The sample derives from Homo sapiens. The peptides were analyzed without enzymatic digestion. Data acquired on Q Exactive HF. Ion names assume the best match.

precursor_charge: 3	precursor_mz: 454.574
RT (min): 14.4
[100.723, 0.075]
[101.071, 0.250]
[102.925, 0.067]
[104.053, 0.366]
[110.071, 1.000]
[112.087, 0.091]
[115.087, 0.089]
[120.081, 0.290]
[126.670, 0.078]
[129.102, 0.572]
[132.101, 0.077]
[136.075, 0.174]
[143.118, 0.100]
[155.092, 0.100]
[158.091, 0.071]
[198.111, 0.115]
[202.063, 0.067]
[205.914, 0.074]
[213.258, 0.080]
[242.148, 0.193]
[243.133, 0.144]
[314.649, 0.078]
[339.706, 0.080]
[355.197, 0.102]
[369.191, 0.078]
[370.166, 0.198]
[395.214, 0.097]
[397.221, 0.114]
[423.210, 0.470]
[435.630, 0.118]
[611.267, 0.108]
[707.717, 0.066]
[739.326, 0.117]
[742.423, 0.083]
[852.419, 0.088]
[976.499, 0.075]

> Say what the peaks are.
110.071 (Imm-H) | 423.210 (b3+) | 104.053 (Imm-M) | 101.071 (Imm-Q) | 370.166 (b6++) | 242.148 (y2-H2O+) | 243.133 (y2-NH3+) | 739.326 (b6+) | 397.221 (y3+) | 611.267 (b5+) | 395.214 (a3+) | 112.087 (Imm-R-NH3) | 852.419 (b7+) | 132.101 (y1+)

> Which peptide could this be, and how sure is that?
REHMGQLLHQL, 0.99